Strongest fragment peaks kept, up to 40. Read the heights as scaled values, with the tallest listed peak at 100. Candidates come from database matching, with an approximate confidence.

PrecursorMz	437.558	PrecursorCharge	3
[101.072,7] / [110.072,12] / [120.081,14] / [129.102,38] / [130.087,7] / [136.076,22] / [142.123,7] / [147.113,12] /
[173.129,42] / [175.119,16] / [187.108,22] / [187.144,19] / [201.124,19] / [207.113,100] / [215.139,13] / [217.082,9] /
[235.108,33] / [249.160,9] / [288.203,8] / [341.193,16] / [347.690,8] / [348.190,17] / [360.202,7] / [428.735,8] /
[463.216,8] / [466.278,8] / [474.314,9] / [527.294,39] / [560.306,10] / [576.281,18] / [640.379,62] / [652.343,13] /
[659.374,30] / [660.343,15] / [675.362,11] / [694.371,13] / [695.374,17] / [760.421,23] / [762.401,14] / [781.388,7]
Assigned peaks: y1 +R = 175.119; y3 +YK = 466.278; y5 +N[Deamidated]A = 652.343; y6 +E = 781.388; b2 +TV = 201.124; a2 = 173.129; imm Y = 136.076
First choice: TVTDLEN[Deamidated]AYKR
Assignment confidence: 0.75
Other candidates: nothing close
Observed mass: 1309.652 Da

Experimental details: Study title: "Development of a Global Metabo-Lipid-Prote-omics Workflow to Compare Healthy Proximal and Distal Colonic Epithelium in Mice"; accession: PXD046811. organism=Mus musculus. Sample details: genotype: wild type; health: healthy. Enzyme: trypsin. Measured on Q Exactive HF-X (HCD).